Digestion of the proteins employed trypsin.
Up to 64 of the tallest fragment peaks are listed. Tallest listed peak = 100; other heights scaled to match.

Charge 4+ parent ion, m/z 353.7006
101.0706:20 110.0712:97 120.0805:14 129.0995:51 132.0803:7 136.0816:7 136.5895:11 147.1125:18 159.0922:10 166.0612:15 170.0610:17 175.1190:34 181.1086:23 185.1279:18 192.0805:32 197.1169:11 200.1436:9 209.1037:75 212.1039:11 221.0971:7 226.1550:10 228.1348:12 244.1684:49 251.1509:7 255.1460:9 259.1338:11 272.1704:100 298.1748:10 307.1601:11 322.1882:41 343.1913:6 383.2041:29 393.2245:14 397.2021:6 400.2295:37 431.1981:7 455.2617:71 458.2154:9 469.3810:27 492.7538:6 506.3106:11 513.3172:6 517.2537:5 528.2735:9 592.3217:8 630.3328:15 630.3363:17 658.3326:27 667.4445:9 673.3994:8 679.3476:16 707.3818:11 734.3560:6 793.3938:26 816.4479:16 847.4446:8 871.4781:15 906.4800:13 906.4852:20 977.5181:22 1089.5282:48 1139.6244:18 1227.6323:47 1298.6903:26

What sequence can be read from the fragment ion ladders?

The neutral mass of the precursor (m/z 353.7006, 4+) is 1410.773 Da.

y ladder, starting at 19.018 for water plus a proton, read from the C-terminus:
y1 147.1125: +128.0947 = K
y2 244.1684: +97.0559 = P
y4 455.2617: +211.0933 = tentatively N + P, order unknown
y5 592.3217: +137.0600 = H
y6 679.3476: +87.0259 = S
y7 793.3938: +114.0462 = N
y8 906.4800: +113.0862 = L/I
y9 977.5181: +71.0381 = A
y? 1298.6903: +321.1722 = a gap of unknown composition
Final y -> MH+: 113.09 = L/I

The b ladder begins at 1.007 (a proton) and is read from the N-terminus:
b2 185.1279: +184.1206 = tentatively A + L/I, order unknown
b3 322.1882: +137.0603 = H
b5 506.3106: +184.1224 = tentatively A + L/I, order unknown

Given the precursor mass, the b ion at 185.1279 and the y ion at 1298.6903 break bonds that are 71.03 apart: A
Given the precursor mass, the b ion at 322.1882 and the y ion at 977.5181 break bonds that are 113.08 apart: L/I

Reading, N- to C-terminus: LAHLALNSH<211.0933>PK (unresolved stretches are given as masses). L = Leu or Ile.

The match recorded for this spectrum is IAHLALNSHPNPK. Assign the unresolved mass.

PN accounts for the 211.0933 gap (calc. 211.096).
The peptide's calculated mass is 1410.773 Da.

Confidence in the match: 99%
Fragment ions:
* 110.0712 = imm(H)
* 147.1125 = y1
* 185.1279 = b2
* 226.1550 = y2-H2O
* 228.1348 = y4++
* 244.1684 = y2
* 322.1882 = b3
* 393.2245 = internal AHLA
* 397.2021 = y7++
* 455.2617 = y4
* 506.3106 = b5
* 592.3217 = y5
* 679.3476 = y6
* 793.3938 = y7
* 906.4800 = y8
* 977.5181 = y9
* 1298.6903 = y12